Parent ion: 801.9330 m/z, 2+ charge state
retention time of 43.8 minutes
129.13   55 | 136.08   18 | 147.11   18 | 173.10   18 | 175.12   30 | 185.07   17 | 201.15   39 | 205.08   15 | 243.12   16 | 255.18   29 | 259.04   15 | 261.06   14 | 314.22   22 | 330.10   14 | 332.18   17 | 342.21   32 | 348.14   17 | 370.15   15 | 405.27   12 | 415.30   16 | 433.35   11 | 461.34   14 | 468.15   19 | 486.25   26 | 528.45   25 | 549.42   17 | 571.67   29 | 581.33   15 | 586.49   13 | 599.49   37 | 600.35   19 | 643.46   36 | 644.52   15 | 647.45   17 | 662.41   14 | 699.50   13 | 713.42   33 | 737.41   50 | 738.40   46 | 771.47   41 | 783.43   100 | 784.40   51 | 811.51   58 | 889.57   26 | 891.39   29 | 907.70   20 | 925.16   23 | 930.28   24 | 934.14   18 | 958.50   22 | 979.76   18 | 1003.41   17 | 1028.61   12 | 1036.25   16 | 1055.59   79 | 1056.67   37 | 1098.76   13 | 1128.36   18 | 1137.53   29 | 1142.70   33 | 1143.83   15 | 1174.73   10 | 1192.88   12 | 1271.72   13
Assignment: SLMESPFPAPGKTIK
Conf.: 99%
Modified residues: none
Calculated mass: 1601.8487 Da
Precursor error: +1.7 ppm
Explained intensity: 34%
Cleavages seen: 9 of 14
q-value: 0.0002
Protein's organism: Mus musculus
Precursor neutral mass: 1601.851 Da
Stretches of unproven order: S1-L2, P10-I14
Annotated peaks:
129.13   55 = y1-18 | 136.08   18 = ? | 147.11   18 = y1 | 173.10   18 = a2 | 175.12   30 = ? | 185.07   17 = ? | 201.15   39 = b2 | 205.08   15 = ? | 243.12   16 = ? | 255.18   29 = ? | 259.04   15 = ? | 261.06   14 = ? | 314.22   22 = b3-18 | 330.10   14 = ? | 332.18   17 = b3 | 342.21   32 = ? | 348.14   17 = ? | 370.15   15 = ? | 405.27   12 = ? | 415.30   16 = ? | 433.35   11 = ? | 461.34   14 = b4 | 468.15   19 = ? | 486.25   26 = ? | 528.45   25 = y10^2 or y5-18 | 549.42   17 = ? | 571.67   29 = ? | 581.33   15 = ? | 586.49   13 = ? | 599.49   37 = ? | 600.35   19 = ? | 643.46   36 = y6 | 644.52   15 = y6 iso1 | 647.45   17 = ? | 662.41   14 = ? | 699.50   13 = ? | 713.42   33 = ? | 737.41   50 = ? | 738.40   46 = ? | 771.47   41 = ? | 783.43   100 = ? | 784.40   51 = ? | 811.51   58 = y8 | 889.57   26 = b8 | 891.39   29 = ? | 907.70   20 = ? | 925.16   23 = ? | 930.28   24 = ? | 934.14   18 = ? | 958.50   22 = y9 | 979.76   18 = ? | 1003.41   17 = ? | 1028.61   12 = ? | 1036.25   16 = ? | 1055.59   79 = y10 | 1056.67   37 = y10 iso1 | 1098.76   13 = ? | 1128.36   18 = ? | 1137.53   29 = ? | 1142.70   33 = y11 | 1143.83   15 = y11 iso1 | 1174.73   10 = ? | 1192.88   12 = ? | 1271.72   13 = y12

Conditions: Material from Mus musculus was analysed. Recorded for this sample: strain: TX1072 female embryonic stem cell line or derived clone; material: embryonic stem cell nuclear extract; extract: anti-FLAG immunoprecipitation, on-bead digest. Digested with trypsin. Spectra were recorded on Orbitrap Fusion using HCD fragmentation. Fragment masses are of low resolution, good to about 0.5 m/z.